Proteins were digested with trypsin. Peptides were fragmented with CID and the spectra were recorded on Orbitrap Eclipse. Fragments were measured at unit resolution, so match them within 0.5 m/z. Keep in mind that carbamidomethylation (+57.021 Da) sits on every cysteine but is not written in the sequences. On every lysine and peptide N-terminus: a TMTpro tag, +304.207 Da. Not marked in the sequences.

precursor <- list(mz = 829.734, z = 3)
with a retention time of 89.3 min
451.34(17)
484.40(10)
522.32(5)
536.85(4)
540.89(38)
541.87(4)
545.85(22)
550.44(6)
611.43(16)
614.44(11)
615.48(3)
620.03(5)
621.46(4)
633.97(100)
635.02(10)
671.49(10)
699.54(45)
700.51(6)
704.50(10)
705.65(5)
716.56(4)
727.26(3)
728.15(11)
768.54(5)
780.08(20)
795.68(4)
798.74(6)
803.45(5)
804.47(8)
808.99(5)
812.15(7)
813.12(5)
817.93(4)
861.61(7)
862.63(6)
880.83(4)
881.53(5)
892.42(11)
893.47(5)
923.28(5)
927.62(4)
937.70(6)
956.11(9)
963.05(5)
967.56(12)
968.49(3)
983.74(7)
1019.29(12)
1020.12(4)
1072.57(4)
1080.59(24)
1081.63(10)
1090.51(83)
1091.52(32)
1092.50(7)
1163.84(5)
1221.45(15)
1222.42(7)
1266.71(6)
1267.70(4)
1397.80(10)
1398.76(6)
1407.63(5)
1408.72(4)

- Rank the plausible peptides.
  EEGLAYIWMPTPDMSTEGR
ID confidence: 99%
Competing matches: none

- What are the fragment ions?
  b6^2 at 484.40; b7^2 at 540.89; y10^2 at 545.85; y11^2 at 611.43; b8^2 at 633.97; b9^2 at 699.54; y12^2 at 704.50; b5 at 804.47; y8 at 892.42; y8 isotope at 893.47; y17^2 at 963.05; b6 at 967.56; b6 isotope at 968.49; b7 at 1080.59; b7 isotope at 1081.63; y10 at 1090.51; y10 isotope at 1091.52; y11 at 1221.45; y11 isotope at 1222.42; b8 at 1266.71; b8 isotope at 1267.70; b9 at 1397.80; b9 isotope at 1398.76; y12 at 1407.63; y12 isotope at 1408.72

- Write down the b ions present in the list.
  b5, b6, b7, b8 and b9.

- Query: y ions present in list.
  y8, y10, y11, y12 and y17.

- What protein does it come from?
  Laforin (EPM2A, O95278), residues 223 to 241.